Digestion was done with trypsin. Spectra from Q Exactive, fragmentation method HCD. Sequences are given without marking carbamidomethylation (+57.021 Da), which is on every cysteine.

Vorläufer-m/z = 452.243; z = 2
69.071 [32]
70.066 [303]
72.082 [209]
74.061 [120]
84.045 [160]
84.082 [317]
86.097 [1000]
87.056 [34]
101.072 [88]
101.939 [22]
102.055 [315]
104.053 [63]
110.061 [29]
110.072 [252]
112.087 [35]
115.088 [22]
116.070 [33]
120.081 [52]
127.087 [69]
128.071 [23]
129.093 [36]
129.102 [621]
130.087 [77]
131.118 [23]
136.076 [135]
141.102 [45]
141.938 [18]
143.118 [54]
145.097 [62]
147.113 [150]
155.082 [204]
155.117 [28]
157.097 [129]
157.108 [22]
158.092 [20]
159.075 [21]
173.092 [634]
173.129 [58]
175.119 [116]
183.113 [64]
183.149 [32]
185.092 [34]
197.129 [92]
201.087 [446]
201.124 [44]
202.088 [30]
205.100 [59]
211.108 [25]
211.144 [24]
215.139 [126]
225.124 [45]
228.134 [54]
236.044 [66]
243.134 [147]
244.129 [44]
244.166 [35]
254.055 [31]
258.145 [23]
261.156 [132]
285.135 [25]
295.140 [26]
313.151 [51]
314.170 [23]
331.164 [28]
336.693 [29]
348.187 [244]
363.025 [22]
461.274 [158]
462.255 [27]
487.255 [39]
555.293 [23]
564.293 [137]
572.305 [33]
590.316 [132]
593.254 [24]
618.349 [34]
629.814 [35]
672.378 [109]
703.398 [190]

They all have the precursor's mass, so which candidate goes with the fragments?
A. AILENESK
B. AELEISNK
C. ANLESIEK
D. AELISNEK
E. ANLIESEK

B, peptide AELEISNK.

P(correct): 99%
Matched peaks: immonium E-18 at 84.045, immonium K-17 at 84.082, immonium L/I at 86.097, immonium N at 87.056, immonium E at 102.055, y1-18 at 129.102, y1-17 at 130.087, y1 at 147.113, a2 at 173.092, b2 at 201.087, b2 iso1 at 202.088, y2-17 at 244.129, y2 at 261.156, b3 at 314.170, y3-17 at 331.164, y3 at 348.187, y4 at 461.274, y5-18 at 572.305, y5 at 590.316, y6 at 703.398